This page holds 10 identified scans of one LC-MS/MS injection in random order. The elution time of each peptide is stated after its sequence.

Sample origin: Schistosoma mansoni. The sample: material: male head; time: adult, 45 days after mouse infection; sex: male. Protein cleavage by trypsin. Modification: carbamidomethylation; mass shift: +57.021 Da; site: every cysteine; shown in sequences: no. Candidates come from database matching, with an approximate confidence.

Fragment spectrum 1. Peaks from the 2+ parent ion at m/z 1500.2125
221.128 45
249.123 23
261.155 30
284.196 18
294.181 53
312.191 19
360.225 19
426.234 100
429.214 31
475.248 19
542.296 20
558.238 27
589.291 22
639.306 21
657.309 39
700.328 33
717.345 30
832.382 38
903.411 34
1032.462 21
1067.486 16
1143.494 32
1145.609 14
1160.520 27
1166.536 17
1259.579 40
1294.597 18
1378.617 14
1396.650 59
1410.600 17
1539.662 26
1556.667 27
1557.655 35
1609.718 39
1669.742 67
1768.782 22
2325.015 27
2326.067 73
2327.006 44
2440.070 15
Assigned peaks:
y2 +NK: 261.155
y3 +V: 360.225
y4 +D: 475.248
y5 +N: 589.291
y6 +Q: 717.345
y7 +D: 832.382
y8 +A: 903.411
y9 +E: 1032.462
y10 +Q: 1160.520
y11 +V: 1259.579
y12 +H: 1396.650
y13 +C: 1556.667
y14 +I: 1669.742
y20: 2326.067
y21 +N: 2440.070
b2 +TF: 249.123
y6-NH3: 700.328
y10-NH3: 1143.494
y12-H2O: 1378.617
y13-NH3: 1539.662
b4-H2O: 429.214
b5-H2O: 542.296
a2: 221.128
internal-PTI-H2O: 294.181
internal-PTI: 312.191
internal-PTIN: 426.234
internal-PTTEE: 558.238
internal-PTTEEV: 657.309
Peptide call: TFPTINPTTEEVICHVQEADQNDVNK
Confidence in the match: 0.99
RT: 138.8 min

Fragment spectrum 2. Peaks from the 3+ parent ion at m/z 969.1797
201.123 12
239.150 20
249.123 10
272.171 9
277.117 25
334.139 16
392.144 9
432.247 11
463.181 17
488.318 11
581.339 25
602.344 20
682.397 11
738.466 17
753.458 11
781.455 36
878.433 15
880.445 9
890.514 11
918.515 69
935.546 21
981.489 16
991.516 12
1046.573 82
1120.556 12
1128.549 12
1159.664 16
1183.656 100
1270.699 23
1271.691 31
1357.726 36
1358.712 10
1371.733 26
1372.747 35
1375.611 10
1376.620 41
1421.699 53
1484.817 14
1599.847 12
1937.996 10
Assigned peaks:
y4: 488.318
y6 +HL: 738.466
y10: 1183.656
y11 +S: 1270.699
y12 +T: 1371.733
y13 +L: 1484.817
y14 +D: 1599.847
b5: 581.339
b7 +TV: 781.455
b8 +H: 918.515
b9 +Q: 1046.573
b10 +L: 1159.664
b2-NH3: 239.150
b12-CH4SO: 1357.726
a7: 753.458
a8: 890.514
internal-TV: 201.123
y11 M+1: 1271.691
y12 M+1: 1372.747
Peptide call: VRPLDTVHQLM(+15.99)DLTSPNAYHLIVTR
Confidence in the match: 0.99
Looks chimeric with: ADFEVSCFTYDGIDAVK (2+), giving b3 334.139, y4 432.247, b4 463.181, y8 880.445, y9 981.489, y10 1128.549, y12 1375.611
RT: 147.5 min

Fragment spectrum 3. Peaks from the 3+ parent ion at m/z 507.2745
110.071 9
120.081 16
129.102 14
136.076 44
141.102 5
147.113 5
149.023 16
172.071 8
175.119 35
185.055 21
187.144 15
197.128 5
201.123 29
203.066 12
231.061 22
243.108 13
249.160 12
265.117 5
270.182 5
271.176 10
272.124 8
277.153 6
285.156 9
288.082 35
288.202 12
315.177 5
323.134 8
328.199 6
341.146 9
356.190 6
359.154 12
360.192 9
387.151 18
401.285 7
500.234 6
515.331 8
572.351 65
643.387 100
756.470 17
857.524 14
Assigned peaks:
y1 +R: 175.119
y2 +L: 288.202
y3 +L: 401.285
y4 +N: 515.331
y5 +G: 572.351
y6 +A: 643.387
y7 +I: 756.470
y8 +T: 857.524
b2 +DD: 231.061
b3 +G: 288.082
b4 +V: 387.151
b5 +L: 500.234
y2-NH3: 271.176
a2: 203.066
a4: 359.154
internal-GN: 172.071
internal-AGN: 243.108
internal-LY-CO: 249.160
internal-YT: 265.117
internal-GVL: 270.182
internal-DGV: 272.124
internal-LY: 277.153
internal-GNL: 285.156
internal-IAGN: 356.190
imm. Y: 136.076
Peptide call: DDGVLYTIAGNLLR
Confidence in the match: 0.99
RT: 192.5 min

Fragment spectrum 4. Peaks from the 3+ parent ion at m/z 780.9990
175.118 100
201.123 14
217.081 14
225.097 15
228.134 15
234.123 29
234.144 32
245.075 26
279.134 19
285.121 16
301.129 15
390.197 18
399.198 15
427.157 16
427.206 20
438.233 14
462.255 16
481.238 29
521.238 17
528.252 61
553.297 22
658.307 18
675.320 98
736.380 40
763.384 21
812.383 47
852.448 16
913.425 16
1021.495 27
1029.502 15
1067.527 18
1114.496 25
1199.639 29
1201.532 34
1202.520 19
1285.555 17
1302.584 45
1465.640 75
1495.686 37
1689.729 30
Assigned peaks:
y1 +R: 175.118
y3 +HD: 427.206
y4 +T: 528.252
y5 +F: 675.320
y6 +H: 812.383
y7 +T: 913.425
y9 +SN: 1114.496
y10 +S: 1201.532
y11 +T: 1302.584
y12 +Y: 1465.640
y14 +SH: 1689.729
y11-NH3: 1285.555
b4-H2O: 285.121
internal-SH: 225.097
internal-HY: 301.129
internal-SDSH: 427.157
Peptide call: SGTGFSDSHYTSSNTHFTHDR
Confidence in the match: 0.99
RT: 36.3 min

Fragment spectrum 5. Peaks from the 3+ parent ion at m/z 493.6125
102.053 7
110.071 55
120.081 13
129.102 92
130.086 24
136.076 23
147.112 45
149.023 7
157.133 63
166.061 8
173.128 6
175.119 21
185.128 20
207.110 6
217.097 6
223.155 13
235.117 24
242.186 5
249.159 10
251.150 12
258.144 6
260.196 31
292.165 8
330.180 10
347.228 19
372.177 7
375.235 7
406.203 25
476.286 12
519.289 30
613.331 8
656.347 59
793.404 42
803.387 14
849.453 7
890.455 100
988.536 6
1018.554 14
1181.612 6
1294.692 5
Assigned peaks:
y1 +R: 175.119
y4 +GSS: 406.203
y5 +I: 519.289
y6 +H: 656.347
y7 +H: 793.404
y8 +P: 890.455
y9 +K: 1018.554
y10 +Y: 1181.612
y11 +L: 1294.692
b2 +AI: 185.128
a2: 157.133
internal-HI-CO: 223.155
internal-PH: 235.117
internal-HI: 251.150
internal-IGS: 258.144
internal-YK: 292.165
internal-PHH: 372.177
imm. H: 110.071
imm. Y: 136.076
Peptide call: AILYKPHHIGSSR
Confidence in the match: 0.99
RT: 21.9 min

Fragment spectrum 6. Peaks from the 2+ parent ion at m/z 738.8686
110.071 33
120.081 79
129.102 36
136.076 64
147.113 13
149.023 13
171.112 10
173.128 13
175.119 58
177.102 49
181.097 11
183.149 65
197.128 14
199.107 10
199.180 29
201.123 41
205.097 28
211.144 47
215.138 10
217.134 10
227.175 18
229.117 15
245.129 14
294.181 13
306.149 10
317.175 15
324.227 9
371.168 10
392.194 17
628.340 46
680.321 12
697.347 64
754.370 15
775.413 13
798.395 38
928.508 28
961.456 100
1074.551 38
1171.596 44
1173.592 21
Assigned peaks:
y1 +R: 175.119
y5: 697.347
y6 +T: 798.395
y7 +Y: 961.456
y8 +L: 1074.551
b2 +GF: 205.097
b3 +T: 306.149
b10: 1171.596
y5-NH3: 680.321
a2: 177.102
internal-TP-CO: 171.112
internal-TP-H2O: 181.097
internal-PL-CO: 183.149
internal-TP: 199.107
internal-PL: 211.144
internal-PF-CO: 217.134
internal-PF: 245.129
internal-PFF: 392.194
imm. F: 120.081
imm. Y: 136.076
Peptide call: GFTPLYTPFFMR
Confidence in the match: 0.99
RT: 170.2 min

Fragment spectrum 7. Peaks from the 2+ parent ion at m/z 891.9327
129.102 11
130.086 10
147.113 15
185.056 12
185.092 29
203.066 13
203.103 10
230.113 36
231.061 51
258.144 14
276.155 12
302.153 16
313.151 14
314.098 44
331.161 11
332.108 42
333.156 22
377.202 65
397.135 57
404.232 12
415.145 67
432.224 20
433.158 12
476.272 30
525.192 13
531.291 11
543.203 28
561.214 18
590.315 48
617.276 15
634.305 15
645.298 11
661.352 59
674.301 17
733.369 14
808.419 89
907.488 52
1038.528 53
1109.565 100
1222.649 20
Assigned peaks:
y1 +K: 147.113
y2 +E: 276.155
y3 +T: 377.202
y4 +V: 476.272
y5 +N: 590.315
y6 +A: 661.352
y7 +F: 808.419
y8 +V: 907.488
y9 +M: 1038.528
y10 +A: 1109.565
y11 +I: 1222.649
b2 +DD: 231.061
b3 +T: 332.108
b4 +T: 433.158
b5 +Q: 561.214
b6 +I: 674.301
y1-H2O: 129.102
y1-NH3: 130.086
y2-H2O: 258.144
b3-H2O: 314.098
b4-H2O: 415.145
b5-H2O: 543.203
a2: 203.066
internal-TT-H2O: 185.092
internal-TT: 203.103
internal-TQ: 230.113
internal-AMV: 302.153
internal-TTQ-H2O: 313.151
internal-TTQ: 331.161
internal-FAN: 333.156
internal-VFAN: 432.224
Peptide call: DDTTQIAMVFANVTEK
Confidence in the match: 0.99
RT: 164.4 min

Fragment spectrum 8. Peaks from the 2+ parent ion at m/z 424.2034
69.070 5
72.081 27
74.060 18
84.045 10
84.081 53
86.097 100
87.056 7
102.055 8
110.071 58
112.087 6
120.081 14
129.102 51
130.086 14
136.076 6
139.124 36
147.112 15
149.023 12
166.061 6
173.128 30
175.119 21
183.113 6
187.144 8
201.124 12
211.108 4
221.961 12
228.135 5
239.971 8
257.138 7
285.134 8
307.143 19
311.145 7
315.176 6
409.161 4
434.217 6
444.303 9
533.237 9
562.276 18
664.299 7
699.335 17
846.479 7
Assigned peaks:
y1 +K: 147.112
y2 +C: 307.143
y4 +PE: 533.237
b2 +IN: 228.135
y1-H2O: 129.102
y1-NH3: 130.086
b2-NH3: 211.108
imm. E-H2O: 84.045
imm. K-NH3: 84.081
imm. L/I: 86.097
imm. N: 87.056
imm. E: 102.055
Peptide call: INSPECK
Confidence in the match: 0.98
RT: 13.4 min

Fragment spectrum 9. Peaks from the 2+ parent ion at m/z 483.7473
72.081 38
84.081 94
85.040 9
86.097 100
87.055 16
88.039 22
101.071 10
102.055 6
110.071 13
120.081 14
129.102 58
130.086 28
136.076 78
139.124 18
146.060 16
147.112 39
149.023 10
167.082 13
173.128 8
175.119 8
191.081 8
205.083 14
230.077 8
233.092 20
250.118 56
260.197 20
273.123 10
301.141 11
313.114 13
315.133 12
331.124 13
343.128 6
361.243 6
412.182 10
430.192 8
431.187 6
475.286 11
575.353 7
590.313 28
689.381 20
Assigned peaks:
y1 +K: 147.112
y2 +I: 260.197
y3 +T: 361.243
y4 +N: 475.286
y5 +D: 590.313
y6 +V: 689.381
y1-H2O: 129.102
y1-NH3: 130.086
a1: 87.055
a2: 250.118
internal-DN: 230.077
internal-DNT-H2O: 313.114
internal-DNT: 331.124
internal-VDNT: 430.192
imm. V: 72.081
imm. K-NH3: 84.081
imm. L/I: 86.097
imm. D: 88.039
imm. Y: 136.076
Peptide call: NYVDNTIK
Confidence in the match: 0.99
RT: 30.0 min

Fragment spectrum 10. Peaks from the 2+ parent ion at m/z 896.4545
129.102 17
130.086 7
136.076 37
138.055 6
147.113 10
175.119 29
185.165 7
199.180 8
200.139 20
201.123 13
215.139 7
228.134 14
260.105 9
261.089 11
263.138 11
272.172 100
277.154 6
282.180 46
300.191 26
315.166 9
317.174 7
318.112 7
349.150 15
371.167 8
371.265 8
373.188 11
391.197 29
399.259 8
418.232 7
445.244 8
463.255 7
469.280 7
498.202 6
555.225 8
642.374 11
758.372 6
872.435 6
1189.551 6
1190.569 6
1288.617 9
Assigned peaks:
y1 +R: 175.119
y2 +P: 272.172
y7: 872.435
y10 +TTD: 1189.551
y11 +V: 1288.617
b2 +NL: 228.134
b3 +Y: 391.197
b3-H2O: 373.188
a2: 200.139
internal-VT: 201.123
internal-LY: 277.154
imm. Y: 136.076
Peptide call: NLYLVTTDNGWKDPR
Confidence in the match: 0.99
RT: 98.2 min